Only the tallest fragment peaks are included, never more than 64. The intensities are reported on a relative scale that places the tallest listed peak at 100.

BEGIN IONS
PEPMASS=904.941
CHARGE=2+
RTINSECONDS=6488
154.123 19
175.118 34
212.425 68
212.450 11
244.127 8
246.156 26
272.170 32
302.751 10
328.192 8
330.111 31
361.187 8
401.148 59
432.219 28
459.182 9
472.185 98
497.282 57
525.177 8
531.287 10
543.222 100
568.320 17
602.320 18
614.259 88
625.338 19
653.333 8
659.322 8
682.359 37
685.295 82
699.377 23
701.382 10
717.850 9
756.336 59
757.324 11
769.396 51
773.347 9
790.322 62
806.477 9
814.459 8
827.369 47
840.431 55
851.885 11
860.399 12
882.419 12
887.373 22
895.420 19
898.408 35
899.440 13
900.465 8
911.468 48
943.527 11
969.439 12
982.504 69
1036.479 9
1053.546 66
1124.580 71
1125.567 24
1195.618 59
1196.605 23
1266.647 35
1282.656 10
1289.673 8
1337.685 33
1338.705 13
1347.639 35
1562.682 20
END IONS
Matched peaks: [(175.118, "y1 +R"), (272.170, "y2 +P"), (497.282, "y4 +PQ"), (568.320, "y5 +A"), (625.338, "y6 +G"), (682.359, "y7 +G"), (769.396, "y8 +S"), (840.431, "y9 +A"), (911.468, "y10 +A"), (982.504, "y11 +A"), (1053.546, "y12 +A"), (1124.580, "y13 +A"), (1195.618, "y14 +A"), (1266.647, "y15 +A"), (1337.685, "y16 +A"), (330.111, "b3 +(-17.03)-QAM(+15.99)"), (401.148, "b4 +A"), (472.185, "b5 +A"), (543.222, "b6 +A"), (614.259, "b7 +A"), (685.295, "b8 +A"), (756.336, "b9 +A"), (827.369, "b10 +A"), (898.408, "b11 +A"), (969.439, "b12 +A")]
Match: (-17.03)-QAM(+15.99)AAAAAAAAAASGGAPQPR
Conf.: high, 99%
Other candidates: n/a
Modifications: cyclisation to pyroglutamate on the N-terminus and oxidation on M3; Chemical formula: C74H121N25O26S; Calculated mass: 1807.8635 Da; Bond coverage: 17 of 20; Protein match: SBP-type domain-containing protein (CHLRE_07g325738v5, A0A2K3DJE7); Protein's organism: Chlamydomonas reinhardtii

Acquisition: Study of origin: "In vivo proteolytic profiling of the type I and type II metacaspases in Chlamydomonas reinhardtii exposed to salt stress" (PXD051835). The biological material was derived from Chlamydomonas reinhardtii. The study maps in vivo protease substrates of the two metacaspases (type I and type II) of the green alga Chlamydomonas reinhardtii under standard conditions and salt stress. Wild type and each metacaspase mutant were differentially labelled at protein N-termini, mixed 1:1, and N-terminal peptides enriched, giving four mixed samples (two mutants by two conditions). Experimental condition: material: cells; extract: N-terminal peptides enriched by strong cation exchange; mix: wild type (light label) and metacaspase mutant (heavy label). Enzymatic digestion was performed using trypsin. Spectra were acquired by HCD fragmentation; the instrument was Q Exactive HF.